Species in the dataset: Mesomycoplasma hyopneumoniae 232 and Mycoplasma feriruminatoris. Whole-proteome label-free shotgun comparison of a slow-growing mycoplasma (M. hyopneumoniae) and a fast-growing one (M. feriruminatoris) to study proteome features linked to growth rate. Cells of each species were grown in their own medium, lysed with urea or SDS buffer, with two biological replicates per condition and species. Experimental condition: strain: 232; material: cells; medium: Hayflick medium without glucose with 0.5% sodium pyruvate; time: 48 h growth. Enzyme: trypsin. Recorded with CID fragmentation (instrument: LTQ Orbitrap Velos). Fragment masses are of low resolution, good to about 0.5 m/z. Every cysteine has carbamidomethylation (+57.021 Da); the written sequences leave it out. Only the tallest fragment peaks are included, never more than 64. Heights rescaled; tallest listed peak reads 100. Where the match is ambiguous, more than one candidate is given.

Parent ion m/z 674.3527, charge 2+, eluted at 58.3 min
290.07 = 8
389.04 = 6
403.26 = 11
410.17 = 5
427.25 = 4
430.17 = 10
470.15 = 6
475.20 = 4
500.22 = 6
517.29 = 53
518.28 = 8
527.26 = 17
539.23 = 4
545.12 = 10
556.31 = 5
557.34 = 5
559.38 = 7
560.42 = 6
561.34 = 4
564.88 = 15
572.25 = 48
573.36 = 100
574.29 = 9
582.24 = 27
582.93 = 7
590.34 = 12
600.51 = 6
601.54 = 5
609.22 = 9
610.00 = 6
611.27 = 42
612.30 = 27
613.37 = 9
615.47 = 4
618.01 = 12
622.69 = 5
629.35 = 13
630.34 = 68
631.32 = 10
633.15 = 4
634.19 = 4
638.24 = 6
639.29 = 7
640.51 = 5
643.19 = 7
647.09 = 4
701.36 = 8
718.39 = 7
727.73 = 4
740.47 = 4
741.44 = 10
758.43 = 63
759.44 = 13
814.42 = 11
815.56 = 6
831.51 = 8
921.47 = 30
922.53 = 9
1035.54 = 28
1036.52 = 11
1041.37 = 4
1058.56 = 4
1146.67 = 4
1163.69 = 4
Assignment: LAQNYQLNLDR - confident, 99%
Modified residues: none
Formula: C58H94N18O19
Monoisotopic mass: 1346.6943 Da
Precursor mass error: -2.5 ppm
Share of listed intensity explained: 66%
Cleavages seen: 9 of 10
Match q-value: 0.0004
From protein: Uncharacterized protein (mhp438, Q600L7)
Species: Mesomycoplasma hyopneumoniae
Peak labels: 573.36 y9-H2O++ or b5-NH3 | 630.34 y5 | 758.43 y6 | 517.29 y4 | 572.25 b5-H2O | 921.47 y7 | 1035.54 y8 | 582.24 y9++ | 759.44 y6 iso1 | 618.01 y10++ | 590.34 b5 | 403.26 y3 | 1036.52 y8 iso1 | 814.42 b7-NH3 | 741.44 y6-NH3 | 631.32 y5 iso1 | 922.53 y7 iso1 | 290.07 y2 | 701.36 b6-NH3 | 831.51 b7 | 718.39 b6 | 815.56 b7-NH3 iso1 | 500.22 y4-NH3 | 410.17 b4-NH3 | 1163.69 y9 | 427.25 b4 | 740.47 y6-H2O | 1058.56 b9